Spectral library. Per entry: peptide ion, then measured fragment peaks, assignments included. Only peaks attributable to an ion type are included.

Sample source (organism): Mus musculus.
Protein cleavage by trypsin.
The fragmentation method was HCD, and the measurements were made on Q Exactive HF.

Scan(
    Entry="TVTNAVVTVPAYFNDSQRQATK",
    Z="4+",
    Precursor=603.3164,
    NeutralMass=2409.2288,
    data=[(101.071, 9, "Imm-Q"), (120.081, 24, "Imm-F"), (129.103, 24, "y(1)-H2O"), (130.086, 10, "y(1)-NH3"), (136.076, 19, "Imm-Y"), (141.102, 15, "internal PA-CO"), (147.113, 25, "y(1)"), (169.097, 23, "internal PA"), (173.129, 42, "a(2)"), (183.113, 10, "b(2)-H2O"), (197.129, 5, "internal VP"), (201.123, 23, "b(2)"), (216.098, 7, "internal TN"), (248.161, 4, "y(2)"), (285.157, 4, "internal NAV"), (287.135, 14, "internal TNA"), (332.159, 9, "internal PAY"), (386.204, 7, "internal VTNA"), (469.237, 10, "b(5)-H2O"), (487.250, 17, "b(5)"), (509.251, 23, "y(13) 3+"), (568.311, 12, "b(6)-H2O"), (586.321, 17, "b(6)"), (597.798, 10, "y(10) 2+"), (679.330, 25, "y(11) 2+"), (714.847, 26, "y(12) 2+"), (754.864, 14, "y(13)-NH3 2+"), (763.375, 100, "y(13) 2+"), (768.433, 11, "b(8)-H2O"), (769.411, 5, "b(8)-NH3"), (818.455, 8, "y(7)"), (863.426, 7, "y(15) 2+"), (933.479, 5, "y(8)"), (1047.518, 10, "y(9)"), (1194.590, 8, "y(10)"), (1357.646, 5, "y(11)")]
)
Assignment confidence: confident, 99%